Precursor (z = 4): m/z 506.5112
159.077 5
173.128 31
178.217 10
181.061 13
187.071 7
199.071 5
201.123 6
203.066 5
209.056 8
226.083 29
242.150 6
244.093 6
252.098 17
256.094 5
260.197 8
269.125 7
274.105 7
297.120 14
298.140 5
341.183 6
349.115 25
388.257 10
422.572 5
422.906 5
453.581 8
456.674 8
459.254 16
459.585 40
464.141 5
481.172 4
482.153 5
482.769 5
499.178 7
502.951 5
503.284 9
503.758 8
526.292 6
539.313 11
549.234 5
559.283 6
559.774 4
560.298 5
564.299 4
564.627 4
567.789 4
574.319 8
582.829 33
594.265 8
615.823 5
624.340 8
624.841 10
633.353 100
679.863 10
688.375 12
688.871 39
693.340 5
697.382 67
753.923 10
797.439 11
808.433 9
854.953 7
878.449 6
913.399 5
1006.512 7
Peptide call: ENADSLQTSLRPHADQLK - 99%
Modified residues: none
Formula: C84H139N27O31
Precursor mass error: +1.3 ppm
Matched intensity: 64%
Cleavages seen: 14 of 17
Fragment assignments: AD-CO internal at 159.077 | SL-CO internal at 173.128 | AD internal at 187.071 | SL internal at 201.123 | DS internal at 203.066 | b2-H2O at 226.083 | LQ internal at 242.150 | b2 at 244.093 | ADS-H2O internal at 256.094 | y2 at 260.197 | ADS internal at 274.105 | b3-H2O at 297.120 | y3 at 388.257 | y11+++ at 422.572 | y11+++ 13C at 422.906 | y8++ at 482.769 | b5-H2O at 499.178 | y13+++ at 502.951 | y4 at 503.284 | y9++ at 539.313 | y5 at 574.319 | y10++ at 582.829 | y11-NH3++ at 624.841 | y11++ at 633.353 | y12-H2O++ at 688.375 | y12-NH3++ at 688.871 | y12++ at 697.382 | y13++ at 753.923 | y14++ at 797.439 | y7 at 808.433 | y15++ at 854.953

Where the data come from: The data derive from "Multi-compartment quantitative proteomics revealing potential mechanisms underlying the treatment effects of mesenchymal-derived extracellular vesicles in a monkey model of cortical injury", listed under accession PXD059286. Taxon: Macaca mulatta. Sample conditions: material: depleted plasma; health: cortical injury of primary motor cortex; time: 14 days after injury (before second infusion). Protease: trypsin. Instrument used: Orbitrap Fusion Lumos. Fragmentation used: HCD.